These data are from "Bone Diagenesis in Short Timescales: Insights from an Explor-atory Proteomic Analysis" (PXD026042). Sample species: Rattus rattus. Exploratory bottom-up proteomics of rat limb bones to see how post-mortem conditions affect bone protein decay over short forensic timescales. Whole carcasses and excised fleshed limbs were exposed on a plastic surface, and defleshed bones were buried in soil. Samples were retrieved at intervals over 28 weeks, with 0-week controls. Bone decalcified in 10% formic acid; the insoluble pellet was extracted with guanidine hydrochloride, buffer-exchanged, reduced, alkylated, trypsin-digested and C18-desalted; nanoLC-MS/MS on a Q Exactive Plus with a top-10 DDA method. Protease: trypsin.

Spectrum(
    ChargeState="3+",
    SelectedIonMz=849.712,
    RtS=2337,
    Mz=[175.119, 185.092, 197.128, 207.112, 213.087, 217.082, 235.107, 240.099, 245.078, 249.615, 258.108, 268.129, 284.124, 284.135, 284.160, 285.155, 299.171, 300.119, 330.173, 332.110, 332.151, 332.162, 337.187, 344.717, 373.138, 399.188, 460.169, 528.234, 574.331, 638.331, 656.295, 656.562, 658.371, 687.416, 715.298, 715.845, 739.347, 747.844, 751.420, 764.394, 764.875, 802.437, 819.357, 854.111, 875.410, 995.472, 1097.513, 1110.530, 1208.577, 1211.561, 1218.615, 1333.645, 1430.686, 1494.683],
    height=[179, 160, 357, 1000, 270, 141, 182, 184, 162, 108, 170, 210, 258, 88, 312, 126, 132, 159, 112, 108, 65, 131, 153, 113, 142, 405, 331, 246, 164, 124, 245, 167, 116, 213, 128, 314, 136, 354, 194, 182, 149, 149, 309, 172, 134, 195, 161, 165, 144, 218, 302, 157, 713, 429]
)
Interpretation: SFPVSDEQYPDATDEDLTSRM(ox)K
Confidence: 90%
Modifications: oxidation on M21
Elemental formula: C107H163N27O43S
Intensity explained: 52%
Bond coverage: 6 of 21
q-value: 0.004
Precursor neutral mass: 2546.114 Da
What each peak is:
ion	m/z
a2	207.11
y13-CH4SO	1430.69
y13	1494.68
internal PVSD	399.19
y13++	747.84
internal SDEQ	460.17
y13-CH4SO++	715.85
internal PVS	284.16
internal PDA	284.12
internal PVSDE	528.23
internal PVSDEQ	656.30
y10	1211.56
y6-CH4SO	687.42
y6	751.42
b2	235.11
y5-CH4SO	574.33
internal DEQ	373.14
b3	332.16
y5	638.33
internal SDE	332.11